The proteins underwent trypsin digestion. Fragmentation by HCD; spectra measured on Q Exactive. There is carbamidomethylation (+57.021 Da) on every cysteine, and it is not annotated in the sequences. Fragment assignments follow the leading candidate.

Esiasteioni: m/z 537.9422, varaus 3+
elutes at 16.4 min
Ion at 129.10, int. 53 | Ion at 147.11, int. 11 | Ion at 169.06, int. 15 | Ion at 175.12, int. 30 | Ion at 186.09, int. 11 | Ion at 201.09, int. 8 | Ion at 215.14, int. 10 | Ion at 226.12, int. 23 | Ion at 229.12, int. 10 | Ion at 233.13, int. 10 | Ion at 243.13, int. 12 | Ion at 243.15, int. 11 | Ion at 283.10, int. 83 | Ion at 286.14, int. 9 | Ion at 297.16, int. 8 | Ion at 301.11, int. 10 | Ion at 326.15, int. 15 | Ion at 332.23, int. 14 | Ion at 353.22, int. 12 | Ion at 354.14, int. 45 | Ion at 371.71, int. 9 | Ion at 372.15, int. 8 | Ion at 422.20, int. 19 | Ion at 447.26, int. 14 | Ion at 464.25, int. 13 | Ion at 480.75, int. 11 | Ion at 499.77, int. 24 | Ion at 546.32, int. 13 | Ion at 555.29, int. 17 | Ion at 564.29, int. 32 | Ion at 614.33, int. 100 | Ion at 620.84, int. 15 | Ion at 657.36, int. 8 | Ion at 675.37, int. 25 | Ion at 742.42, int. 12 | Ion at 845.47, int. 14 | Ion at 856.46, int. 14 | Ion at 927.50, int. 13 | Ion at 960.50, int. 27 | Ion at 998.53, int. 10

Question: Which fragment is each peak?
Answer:
175.12 → y1 +R
614.33 → y5
742.42 → y6 +K
371.71 → y6 2+
856.46 → y7 +N
927.50 → y8 +A
464.25 → y8 2+
998.53 → y9 +A
499.77 → y9 2+
564.29 → y10 2+ +E
620.84 → y11 2+ +I
301.11 → b3 +EGN
372.15 → b4 +A
555.29 → y10-H2O 2+
169.06 → b2-H2O
283.10 → b3-H2O
354.14 → b4-H2O
186.09 → internal NA
201.09 → internal EA
215.14 → internal IE-CO
229.12 → internal ID
243.13 → internal IE
243.15 → internal NK

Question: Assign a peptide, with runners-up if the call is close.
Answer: EGNAIEAANKPNIDR
Match confidence: confident, 99%
Not ruled out: none
Likely interfering peptide: LNGIEVDGKK/2 at m/z 536.80, with y1 147.11, y3 332.23, y4 447.26, y5 546.32, y6 675.37, y8 845.47